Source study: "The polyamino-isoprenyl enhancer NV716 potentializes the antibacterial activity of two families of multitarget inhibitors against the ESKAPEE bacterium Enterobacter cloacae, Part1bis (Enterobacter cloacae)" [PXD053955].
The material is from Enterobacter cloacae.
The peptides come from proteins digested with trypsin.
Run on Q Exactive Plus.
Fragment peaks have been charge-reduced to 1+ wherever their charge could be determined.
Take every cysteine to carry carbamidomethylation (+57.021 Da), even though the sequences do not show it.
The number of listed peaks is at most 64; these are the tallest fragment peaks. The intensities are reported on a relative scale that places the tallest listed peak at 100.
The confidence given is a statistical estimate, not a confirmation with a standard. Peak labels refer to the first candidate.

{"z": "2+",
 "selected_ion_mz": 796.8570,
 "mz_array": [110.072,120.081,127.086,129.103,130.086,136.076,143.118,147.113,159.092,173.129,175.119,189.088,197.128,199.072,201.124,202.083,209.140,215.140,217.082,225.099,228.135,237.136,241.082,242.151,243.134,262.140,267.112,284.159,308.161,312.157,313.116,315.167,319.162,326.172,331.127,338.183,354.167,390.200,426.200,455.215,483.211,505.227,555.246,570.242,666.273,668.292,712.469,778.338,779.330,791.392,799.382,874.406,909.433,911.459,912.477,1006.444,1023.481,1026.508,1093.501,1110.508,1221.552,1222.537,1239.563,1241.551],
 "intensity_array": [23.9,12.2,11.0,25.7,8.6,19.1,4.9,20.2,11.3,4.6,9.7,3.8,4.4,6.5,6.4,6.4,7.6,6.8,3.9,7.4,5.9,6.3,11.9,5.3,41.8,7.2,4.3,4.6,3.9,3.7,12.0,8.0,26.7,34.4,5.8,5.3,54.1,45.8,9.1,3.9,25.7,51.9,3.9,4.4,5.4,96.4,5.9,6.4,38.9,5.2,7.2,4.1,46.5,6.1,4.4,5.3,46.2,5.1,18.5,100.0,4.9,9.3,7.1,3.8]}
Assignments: y1 +K at 147.11, y2 +D at 262.14, y3 +G at 319.16, y4 +A at 390.20, y5 +D at 505.23, y6 +Y at 668.29, y8 +LQ at 909.43, y8(2+) at 455.22, y9 +N at 1023.48, y10 +S at 1110.51, y11 +E at 1239.56, b2 +(-17.03)-QE at 241.08, b3 +I at 354.17, b4 +E at 483.21, b5 +S at 570.24, y1-18 at 129.10, y1-17 at 130.09, y7-18 at 778.34, y7-17 at 779.33, y9-17 at 1006.44, y11-18 at 1221.55, b6-18 at 666.27, a3 at 326.17, internal ES-28 at 189.09, internal ES-18 at 199.07, internal SN at 202.08, internal EI-28 at 215.14, internal ES at 217.08, internal NL at 228.14, internal LQ at 242.15, internal EI at 243.13, internal ESN-18 at 313.12, internal SNL at 315.17, internal ESN at 331.13, immonium Y at 136.08
Assignment: (-17.03)-QEIESNLQYDAGDK, probability 0.99
Calculated monoisotopic mass: 1591.7002 Da
Precursor error: -0.5 ppm
Share of listed intensity explained: 79%
Bond coverage: 11 of 13
Measured neutral mass: 1591.699 Da
Stretches of unproven order: Q1-E2, L7-Q8